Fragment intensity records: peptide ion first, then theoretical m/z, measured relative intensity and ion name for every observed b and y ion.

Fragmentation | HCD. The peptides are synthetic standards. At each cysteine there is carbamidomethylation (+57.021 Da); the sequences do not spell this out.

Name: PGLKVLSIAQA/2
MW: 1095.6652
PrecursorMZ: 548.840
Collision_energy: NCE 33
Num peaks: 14
155.081 19 b2
218.114 53 y2
268.166 15 b3
289.151 33 y3
348.226 7 b7 2+
396.261 26 b4
404.768 18 b8 2+
440.287 24 b9 2+
495.329 13 b5
504.316 30 b10 2+
608.413 43 b6
695.445 35 b7
808.529 65 b8
879.566 100 b9

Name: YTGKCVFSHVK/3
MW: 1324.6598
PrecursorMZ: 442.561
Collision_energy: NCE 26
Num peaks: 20
147.113 8 y1
235.640 2 y4 2+
246.181 7 y2
265.118 13 b2
305.636 2 b5 2+
309.174 4 y5 2+
355.171 1 b6 2+
383.240 5 y3
438.723 3 y7 2+
470.272 24 y4
502.771 7 y8 2+
531.282 65 y9 2+
540.750 3 b9 2+
581.805 100 y10 2+
590.284 1 b10 2+
610.265 5 b5
617.341 32 y5
709.334 6 b6
716.409 12 y6
876.440 22 y7

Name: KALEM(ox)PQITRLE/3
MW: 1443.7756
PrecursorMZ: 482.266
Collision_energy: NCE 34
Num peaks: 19
148.060 8 y1
200.139 4 b2
221.637 2 b4 2+
261.145 4 y2
295.154 14 b5 2+
313.223 13 b3
417.246 7 y3
428.748 22 y7 2+
442.266 42 b4
502.266 1 y8 2+
518.293 78 y4
589.301 43 b5
592.826 2 b10 2+
623.329 1 y10 2+
631.377 100 y5
686.354 3 b6
759.436 17 y6
814.413 7 b7
856.489 30 y7

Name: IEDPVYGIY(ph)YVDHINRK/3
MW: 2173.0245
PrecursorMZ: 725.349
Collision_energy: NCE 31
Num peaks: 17
147.113 15 y1
243.134 39 b2
358.161 20 b3
417.257 4 y3
644.298 7 y9 2+
667.400 29 y5
700.840 12 y10 2+
729.350 60 y11 2+
782.427 12 y6
810.882 100 y12 2+
860.416 26 y13 2+
881.495 5 y7
908.943 91 y14 2+
966.456 25 y15 2+
1030.978 6 y16 2+
1044.558 12 y8
1287.588 15 y9

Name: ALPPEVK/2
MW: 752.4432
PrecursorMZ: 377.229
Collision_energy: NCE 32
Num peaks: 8
147.113 10 y1
185.128 17 b2
236.642 4 y4 2+
246.181 30 y2
285.168 43 y5 2+
375.224 5 y3
472.277 75 y4
569.329 100 y5